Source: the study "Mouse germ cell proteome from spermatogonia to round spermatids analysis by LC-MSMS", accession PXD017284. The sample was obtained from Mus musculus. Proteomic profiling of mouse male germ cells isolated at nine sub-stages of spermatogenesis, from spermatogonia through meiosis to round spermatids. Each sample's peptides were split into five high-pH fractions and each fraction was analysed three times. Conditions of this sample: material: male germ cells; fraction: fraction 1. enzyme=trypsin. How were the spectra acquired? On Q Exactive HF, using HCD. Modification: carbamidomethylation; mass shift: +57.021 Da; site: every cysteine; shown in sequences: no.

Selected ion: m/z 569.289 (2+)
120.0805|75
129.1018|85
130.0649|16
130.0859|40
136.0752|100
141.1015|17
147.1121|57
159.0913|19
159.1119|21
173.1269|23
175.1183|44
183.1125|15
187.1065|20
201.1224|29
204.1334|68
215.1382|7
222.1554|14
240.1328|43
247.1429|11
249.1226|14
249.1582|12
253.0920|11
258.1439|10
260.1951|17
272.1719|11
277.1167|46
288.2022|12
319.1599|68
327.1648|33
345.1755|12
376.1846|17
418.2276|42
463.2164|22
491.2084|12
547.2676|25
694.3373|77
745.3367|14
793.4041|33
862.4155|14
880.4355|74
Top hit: GSISVFEVDGK, 0.99
PTMs: none; Molecular formula: C50H80N12O18; Source protein: Histone acetyltransferase KAT7 (Kat7, Q5SVQ0); Residues: 404-414
Fragment ions: imm(F) at 120.0805, y1-H2O at 129.1018, y1-NH3 at 130.0859, y1 at 147.1121, internal SI-CO at 173.1269, internal SI-H2O at 183.1125, y2-NH3 at 187.1065, internal SI at 201.1224, y2 at 204.1334, b3-H2O at 240.1328, internal VF at 247.1429, internal FE-CO at 249.1226, b3 at 258.1439, internal FE at 277.1167, y3 at 319.1599, b4-H2O at 327.1648, b4 at 345.1755, internal VFE at 376.1846, y4 at 418.2276, internal SVFE at 463.2164, internal FEVD at 491.2084, y5 at 547.2676, y6 at 694.3373, y7 at 793.4041, y8 at 880.4355